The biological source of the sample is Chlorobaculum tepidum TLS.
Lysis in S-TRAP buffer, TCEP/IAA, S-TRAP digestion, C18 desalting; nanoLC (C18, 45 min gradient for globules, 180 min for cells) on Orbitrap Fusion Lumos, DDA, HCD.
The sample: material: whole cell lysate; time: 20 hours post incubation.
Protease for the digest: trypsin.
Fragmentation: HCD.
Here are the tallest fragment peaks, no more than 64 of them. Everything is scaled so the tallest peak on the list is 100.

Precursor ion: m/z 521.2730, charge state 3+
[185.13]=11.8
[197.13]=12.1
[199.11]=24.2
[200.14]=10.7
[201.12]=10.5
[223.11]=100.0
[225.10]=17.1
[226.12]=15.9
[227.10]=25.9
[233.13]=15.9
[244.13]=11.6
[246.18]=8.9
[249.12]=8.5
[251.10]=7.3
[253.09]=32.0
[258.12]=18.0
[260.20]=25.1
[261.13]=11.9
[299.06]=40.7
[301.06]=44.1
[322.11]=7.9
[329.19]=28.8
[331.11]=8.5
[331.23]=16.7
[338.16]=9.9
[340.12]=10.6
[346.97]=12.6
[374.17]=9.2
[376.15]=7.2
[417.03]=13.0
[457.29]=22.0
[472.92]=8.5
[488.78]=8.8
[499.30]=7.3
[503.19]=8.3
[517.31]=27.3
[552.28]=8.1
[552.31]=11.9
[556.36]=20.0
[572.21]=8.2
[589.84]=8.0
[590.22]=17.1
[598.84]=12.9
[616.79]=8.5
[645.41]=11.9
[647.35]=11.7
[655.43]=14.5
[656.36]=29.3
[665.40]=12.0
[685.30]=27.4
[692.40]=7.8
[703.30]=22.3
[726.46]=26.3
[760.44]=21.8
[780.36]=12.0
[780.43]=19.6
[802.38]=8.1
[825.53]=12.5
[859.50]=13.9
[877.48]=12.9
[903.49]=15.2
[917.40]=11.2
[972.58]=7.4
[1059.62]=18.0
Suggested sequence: SYDHSLVDKWALK
Confidence in the match: confident
Molecular formula: C72H108N18O21 | Matched intensity: 41% | Bonds covered: 10 of 12 | Neutral mass: 1560.797 Da | Order not shown by the fragments: S1-Y2, L12-K13
Peak labels: a(2) = 223.11 | b(2) = 251.10 | y(2) = 260.20 | internal DHS-H2O = 322.11 | y(3) = 331.23 | internal DHS = 340.12 | y(4)-H2O = 499.30 | b(4) = 503.19 | y(4) = 517.31 | b(5)-H2O = 572.21 | y(10)-H2O++ = 589.84 | b(5) = 590.22 | y(10)++ = 598.84 | y(5) = 645.41 | y(11)-H2O++ = 647.35 | y(11)++ = 656.36 | b(6)-H2O = 685.30 | b(6) = 703.30 | y(6) = 760.44 | b(7) = 802.38 | y(7) = 859.50 | b(8) = 917.40 | y(8) = 972.58 | y(9) = 1059.62